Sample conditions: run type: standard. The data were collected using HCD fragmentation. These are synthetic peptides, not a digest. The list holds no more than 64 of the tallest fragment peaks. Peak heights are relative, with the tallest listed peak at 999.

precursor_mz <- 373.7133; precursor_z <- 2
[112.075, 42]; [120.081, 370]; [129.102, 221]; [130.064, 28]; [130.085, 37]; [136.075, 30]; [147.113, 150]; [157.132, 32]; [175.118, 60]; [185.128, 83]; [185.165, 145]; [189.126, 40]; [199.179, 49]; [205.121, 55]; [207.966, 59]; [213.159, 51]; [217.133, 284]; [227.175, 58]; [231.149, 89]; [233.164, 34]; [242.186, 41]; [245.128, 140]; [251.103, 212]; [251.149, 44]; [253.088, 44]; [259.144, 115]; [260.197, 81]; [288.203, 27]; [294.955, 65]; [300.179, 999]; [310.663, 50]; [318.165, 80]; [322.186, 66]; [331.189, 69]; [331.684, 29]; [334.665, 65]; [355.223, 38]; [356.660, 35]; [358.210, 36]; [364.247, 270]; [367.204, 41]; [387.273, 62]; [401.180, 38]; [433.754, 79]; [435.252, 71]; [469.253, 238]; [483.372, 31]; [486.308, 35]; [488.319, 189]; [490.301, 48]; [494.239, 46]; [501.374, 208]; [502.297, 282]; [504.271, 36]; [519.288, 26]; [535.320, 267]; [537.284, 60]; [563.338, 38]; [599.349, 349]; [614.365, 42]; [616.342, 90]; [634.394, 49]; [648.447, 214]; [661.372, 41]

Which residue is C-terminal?
Residue: arginine (R).

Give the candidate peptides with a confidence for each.
FPDVLR
Estimated confidence: probable

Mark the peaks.
120.081 immonium F
175.118 y1
217.133 a2
245.128 b2
288.203 y2
300.179 y5^2
387.273 y3
502.297 y4
599.349 y5

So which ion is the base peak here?
Peak at m/z 300.179, assigned y5^2: the last 5 residues (PDVLR), charge 2+.

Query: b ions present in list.
b2.

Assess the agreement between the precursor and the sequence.
A theoretical m/z of 373.7134 puts the error at -0.3 ppm.